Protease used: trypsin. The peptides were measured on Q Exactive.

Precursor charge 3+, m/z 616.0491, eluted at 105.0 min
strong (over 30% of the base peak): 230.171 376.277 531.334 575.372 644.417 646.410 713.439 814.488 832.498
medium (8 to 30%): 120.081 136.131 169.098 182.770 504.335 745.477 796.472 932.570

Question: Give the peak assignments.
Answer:
| m/z | ion |
|---|---|
| 376.277 | y1 |
| 504.335 | y2 |
| 575.372 | y3 |
| 646.410 | y4 |
| 745.477 | y5 |
| 531.334 | b3 |
| 644.417 | b4 |
| 832.498 | b6 |
| 713.439 | b5-H2O |
| 814.488 | b6-H2O |
| 230.171 | cleaved tag |

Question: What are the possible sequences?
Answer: {"(tmt)-STILSTVVAVAAQK(tmt)": "confident, 99%"}

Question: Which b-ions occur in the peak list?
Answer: b3, b4 and b6.

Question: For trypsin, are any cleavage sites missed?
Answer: There are none.